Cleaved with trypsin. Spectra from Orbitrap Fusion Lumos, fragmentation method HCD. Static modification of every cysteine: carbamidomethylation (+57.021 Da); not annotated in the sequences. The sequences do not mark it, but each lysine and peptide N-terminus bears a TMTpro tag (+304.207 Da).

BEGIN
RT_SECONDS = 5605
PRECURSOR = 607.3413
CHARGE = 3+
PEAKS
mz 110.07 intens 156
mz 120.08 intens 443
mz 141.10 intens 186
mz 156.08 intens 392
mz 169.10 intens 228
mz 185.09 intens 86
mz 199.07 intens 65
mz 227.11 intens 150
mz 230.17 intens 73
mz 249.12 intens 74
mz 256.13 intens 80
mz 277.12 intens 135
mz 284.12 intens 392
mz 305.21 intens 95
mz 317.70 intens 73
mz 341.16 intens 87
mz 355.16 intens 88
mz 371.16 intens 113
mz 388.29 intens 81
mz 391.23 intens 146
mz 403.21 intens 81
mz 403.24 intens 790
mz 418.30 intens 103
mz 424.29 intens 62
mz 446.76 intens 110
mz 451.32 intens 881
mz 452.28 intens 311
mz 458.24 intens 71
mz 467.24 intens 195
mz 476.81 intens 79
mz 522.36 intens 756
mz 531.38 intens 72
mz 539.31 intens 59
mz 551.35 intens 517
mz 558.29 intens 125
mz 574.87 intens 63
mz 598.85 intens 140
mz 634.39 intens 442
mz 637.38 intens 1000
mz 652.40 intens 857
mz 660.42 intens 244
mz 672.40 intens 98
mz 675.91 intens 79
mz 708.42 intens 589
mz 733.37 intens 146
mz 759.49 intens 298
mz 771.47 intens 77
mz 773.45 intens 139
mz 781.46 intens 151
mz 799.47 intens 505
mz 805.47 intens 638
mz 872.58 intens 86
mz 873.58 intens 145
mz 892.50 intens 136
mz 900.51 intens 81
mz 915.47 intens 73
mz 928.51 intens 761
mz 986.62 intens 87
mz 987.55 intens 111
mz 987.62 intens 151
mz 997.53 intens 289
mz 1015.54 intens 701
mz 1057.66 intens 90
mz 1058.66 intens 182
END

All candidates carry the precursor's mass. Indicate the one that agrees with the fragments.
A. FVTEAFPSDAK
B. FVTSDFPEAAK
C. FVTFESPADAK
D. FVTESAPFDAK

Which one? C, FVTFESPADAK. Ion types: b and y; matched: 7 for A, 5 for B, 14 for C and 7 for D.

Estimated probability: 99%
Ions assigned: 451.32 y1 | 522.36 y2 | 637.38 y3 | 708.42 y4 | 805.47 y5 | 403.24 y5 2+ | 892.50 y6 | 446.76 y6 2+ | 452.28 b1 | 551.35 b2 | 652.40 b3 | 799.47 b4 | 928.51 b5 | 1015.54 b6 | 634.39 b3-H2O | 781.46 b4-H2O | 997.53 b6-H2O | 424.29 a1 | 771.47 a4 | 900.51 a5 | 987.55 a6 | 141.10 int. PA-CO | 169.10 int. PA | 185.09 int. SP | 249.12 int. TF | 256.13 int. SPA | 277.12 int. FE | 284.12 int. PAD | 355.16 int. PADA | 371.16 int. SPAD | 120.08 imm(F) | 305.21 tag ion